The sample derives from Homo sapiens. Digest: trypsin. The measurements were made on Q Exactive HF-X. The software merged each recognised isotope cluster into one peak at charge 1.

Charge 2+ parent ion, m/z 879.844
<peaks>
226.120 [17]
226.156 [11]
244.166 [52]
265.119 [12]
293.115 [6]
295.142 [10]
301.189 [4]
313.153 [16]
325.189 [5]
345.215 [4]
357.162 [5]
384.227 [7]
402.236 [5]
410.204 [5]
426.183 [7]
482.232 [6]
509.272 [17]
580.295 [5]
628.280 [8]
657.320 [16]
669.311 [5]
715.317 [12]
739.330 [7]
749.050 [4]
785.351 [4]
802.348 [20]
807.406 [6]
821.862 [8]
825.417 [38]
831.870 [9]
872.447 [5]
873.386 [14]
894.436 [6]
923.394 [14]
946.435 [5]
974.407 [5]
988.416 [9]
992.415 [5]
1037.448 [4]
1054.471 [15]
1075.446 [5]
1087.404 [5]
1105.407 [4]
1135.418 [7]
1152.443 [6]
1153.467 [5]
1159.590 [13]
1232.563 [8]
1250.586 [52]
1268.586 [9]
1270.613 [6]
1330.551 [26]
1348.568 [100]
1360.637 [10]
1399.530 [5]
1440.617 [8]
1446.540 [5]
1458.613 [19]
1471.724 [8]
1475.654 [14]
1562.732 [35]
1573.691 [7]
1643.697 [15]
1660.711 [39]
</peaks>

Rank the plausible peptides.
SPQPVC[Carbamidomethyl]S[Phospho]PAGS[Phospho]EGTPK (confidence 95%)

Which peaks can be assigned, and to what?
1348.568: y13-H3PO4; 244.166: y2; 825.417: y9-H3PO4; 509.272: b5; 226.120: internal PAG; 313.153: b3; 657.320: y7-H3PO4; 923.394: y9; 226.156: y2-H2O; 295.142: b3-H2O; 384.227: y4-H2O; 1573.691: y15-H3PO4; 1152.443: y11-H3PO4; 669.311: b6; 357.162: internal PVC[Carbamidomethyl]; 1446.540: y13; 402.236: y4; 410.204: b4; 992.415: y10-H3PO4; 325.189: internal QPV; 345.215: y3

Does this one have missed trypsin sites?
Zero missed sites.

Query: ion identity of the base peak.
m/z 1348.568 corresponds to y13-H3PO4, i.e. the last 13 residues (PVCSPAGSEGTPK), charge 1+ after loss of phosphoric acid.